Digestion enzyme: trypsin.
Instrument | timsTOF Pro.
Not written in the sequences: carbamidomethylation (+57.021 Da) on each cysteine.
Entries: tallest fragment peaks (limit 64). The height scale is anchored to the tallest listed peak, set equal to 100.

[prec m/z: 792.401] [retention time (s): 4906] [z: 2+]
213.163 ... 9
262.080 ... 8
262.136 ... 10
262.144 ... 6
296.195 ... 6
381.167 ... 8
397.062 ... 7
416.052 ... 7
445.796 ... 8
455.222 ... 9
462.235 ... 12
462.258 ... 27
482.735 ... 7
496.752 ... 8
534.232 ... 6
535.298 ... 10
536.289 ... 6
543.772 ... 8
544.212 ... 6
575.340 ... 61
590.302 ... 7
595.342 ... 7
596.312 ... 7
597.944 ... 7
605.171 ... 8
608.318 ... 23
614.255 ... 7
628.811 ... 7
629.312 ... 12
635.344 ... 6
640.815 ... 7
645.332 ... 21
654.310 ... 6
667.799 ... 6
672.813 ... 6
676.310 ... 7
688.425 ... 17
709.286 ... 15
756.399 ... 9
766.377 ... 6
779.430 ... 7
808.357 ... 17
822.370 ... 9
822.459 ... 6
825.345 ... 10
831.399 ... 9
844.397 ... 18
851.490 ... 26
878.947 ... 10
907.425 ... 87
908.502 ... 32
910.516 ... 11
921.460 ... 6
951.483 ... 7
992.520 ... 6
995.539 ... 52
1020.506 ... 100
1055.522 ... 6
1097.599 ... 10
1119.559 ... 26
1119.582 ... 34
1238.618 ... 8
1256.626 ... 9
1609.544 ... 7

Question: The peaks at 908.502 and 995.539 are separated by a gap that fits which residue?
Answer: The spacing of 87.037 matches serine (S), whose residue mass is 87.032.

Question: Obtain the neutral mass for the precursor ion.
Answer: Neutral mass: 1582.787 Da; formula: (m/z − 1.00728) × 2.

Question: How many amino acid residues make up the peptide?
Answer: 14 residues long.

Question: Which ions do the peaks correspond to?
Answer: 262.14 y2 +DK, 462.26 y4 +SL, 575.34 y5 +L, 688.43 y6 +L, 851.49 y7 +Y, 908.50 y8 +G, 995.54 y9 +S, 1256.63 y11 +CT, 628.81 y11++, 676.31 b6, 1238.62 y11-H2O

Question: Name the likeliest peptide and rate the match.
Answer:
1. DIVCTSGYLLSLDK (99%)

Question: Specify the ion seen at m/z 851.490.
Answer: The signal at m/z 851.490 corresponds to y7, namely the last 7 residues (YLLSLDK), charge 1+.

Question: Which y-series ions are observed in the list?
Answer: y2, y4, y5, y6, y7, y8, y9 and y11.

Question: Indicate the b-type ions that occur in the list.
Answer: b6.

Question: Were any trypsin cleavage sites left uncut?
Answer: No site was missed.